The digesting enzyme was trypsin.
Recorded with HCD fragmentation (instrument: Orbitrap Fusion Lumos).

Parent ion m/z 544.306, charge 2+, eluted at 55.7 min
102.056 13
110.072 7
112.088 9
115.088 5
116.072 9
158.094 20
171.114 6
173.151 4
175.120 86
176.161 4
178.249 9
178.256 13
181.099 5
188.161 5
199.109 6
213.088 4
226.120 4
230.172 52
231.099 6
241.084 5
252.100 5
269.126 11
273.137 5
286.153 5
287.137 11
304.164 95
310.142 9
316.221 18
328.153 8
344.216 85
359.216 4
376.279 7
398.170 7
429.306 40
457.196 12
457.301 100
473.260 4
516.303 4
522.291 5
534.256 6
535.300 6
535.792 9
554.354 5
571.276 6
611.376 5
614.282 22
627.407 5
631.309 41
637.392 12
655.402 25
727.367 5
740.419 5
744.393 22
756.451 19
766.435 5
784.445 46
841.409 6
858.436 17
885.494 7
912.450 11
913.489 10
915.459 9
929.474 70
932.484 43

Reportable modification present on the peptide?
Yes, it carries a TMT 6/10/11-plex tag on the N-terminus.

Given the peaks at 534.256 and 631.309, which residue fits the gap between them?
The peaks are 97.053 apart, matching proline (P) with residue mass 97.053.

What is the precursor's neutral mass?
The neutral mass is 1086.597 Da, from (m/z − 1.00728) × 2.

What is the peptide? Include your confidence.
[TMT6plex]-NLPTEER - 99%

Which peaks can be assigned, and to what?
immonium E (102.056), immonium R-NH3 (112.088), y1-NH3 (158.094), internal PT-CO (171.114), y1 (175.120), internal PT-H2O (181.099), internal PT (199.109), internal TE-H2O (213.088), tag ion (230.172), internal TE (231.099), y2-H2O (286.153), y2-NH3 (287.137), y2 (304.164), internal PTE-H2O (310.142), a1 (316.221), internal PTE (328.153), b1 (344.216), a2 (429.306), internal PTEE (457.196), b2 (457.301), y4 (534.256), precursor-H2O^2 (535.300), precursor-NH3^2 (535.792), b3 (554.354), y5-NH3 (614.282), a4 (627.407), y5 (631.309), b4-H2O (637.392), b4 (655.402), y6-NH3 (727.367), y6 (744.393), a5 (756.451), b5-H2O (766.435), b5 (784.445), a6 (885.494), b6 (913.489)

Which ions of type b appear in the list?
b1, b2, b3, b4, b5 and b6.

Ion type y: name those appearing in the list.
y1, y2, y4, y5 and y6.

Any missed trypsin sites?
Zero missed sites.

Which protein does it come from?
Dihydropteroate synthase (Dhaf_0151, B8FZD6), residues 352 to 358.